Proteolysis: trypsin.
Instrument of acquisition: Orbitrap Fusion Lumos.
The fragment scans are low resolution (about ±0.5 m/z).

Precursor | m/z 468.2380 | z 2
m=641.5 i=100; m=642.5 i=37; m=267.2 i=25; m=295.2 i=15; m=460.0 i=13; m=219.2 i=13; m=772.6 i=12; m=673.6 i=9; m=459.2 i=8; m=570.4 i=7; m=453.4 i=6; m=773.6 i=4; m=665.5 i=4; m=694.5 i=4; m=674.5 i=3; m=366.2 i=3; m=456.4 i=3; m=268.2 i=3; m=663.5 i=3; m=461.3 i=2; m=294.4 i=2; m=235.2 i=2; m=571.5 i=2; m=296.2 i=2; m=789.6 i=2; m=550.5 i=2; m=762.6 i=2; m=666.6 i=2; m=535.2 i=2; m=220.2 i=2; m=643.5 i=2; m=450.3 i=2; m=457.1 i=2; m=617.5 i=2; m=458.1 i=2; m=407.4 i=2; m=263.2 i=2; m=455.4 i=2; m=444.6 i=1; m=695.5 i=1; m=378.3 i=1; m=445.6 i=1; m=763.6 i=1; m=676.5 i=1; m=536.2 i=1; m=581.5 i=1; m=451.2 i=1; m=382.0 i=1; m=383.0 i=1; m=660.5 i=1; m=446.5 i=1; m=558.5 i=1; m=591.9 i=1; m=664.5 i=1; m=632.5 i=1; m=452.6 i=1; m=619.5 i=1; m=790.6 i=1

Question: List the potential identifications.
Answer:
1) YMAYLFK (secure, 99%)

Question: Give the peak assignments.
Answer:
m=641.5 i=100 y5; m=642.5 i=37 ?; m=267.2 i=25 a2; m=295.2 i=15 b2; m=460.0 i=13 ?; m=219.2 i=13 ?; m=772.6 i=12 y6; m=673.6 i=9 ?; m=459.2 i=8 ?; m=570.4 i=7 y4; m=453.4 i=6 ?; m=773.6 i=4 y6 isotope; m=665.5 i=4 ?; m=694.5 i=4 ?; m=674.5 i=3 ?; m=366.2 i=3 b3; m=456.4 i=3 ?; m=268.2 i=3 ?; m=663.5 i=3 ?; m=461.3 i=2 ?; m=294.4 i=2 y2; m=235.2 i=2 ?; m=571.5 i=2 y4 isotope; m=296.2 i=2 ?; m=789.6 i=2 b6; m=550.5 i=2 ?; m=762.6 i=2 ?; m=666.6 i=2 ?; m=535.2 i=2 ?; m=220.2 i=2 ?; m=643.5 i=2 ?; m=450.3 i=2 ?; m=457.1 i=2 ?; m=617.5 i=2 ?; m=458.1 i=2 ?; m=407.4 i=2 ?; m=263.2 i=2 ?; m=455.4 i=2 ?; m=444.6 i=1 ?; m=695.5 i=1 ?; m=378.3 i=1 ?; m=445.6 i=1 ?; m=763.6 i=1 ?; m=676.5 i=1 ?; m=536.2 i=1 ?; m=581.5 i=1 ?; m=451.2 i=1 ?; m=382.0 i=1 ?; m=383.0 i=1 ?; m=660.5 i=1 ?; m=446.5 i=1 ?; m=558.5 i=1 ?; m=591.9 i=1 ?; m=664.5 i=1 ?; m=632.5 i=1 ?; m=452.6 i=1 ?; m=619.5 i=1 ?; m=790.6 i=1 b6 isotope

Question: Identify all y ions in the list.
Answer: y2, y4, y5 and y6.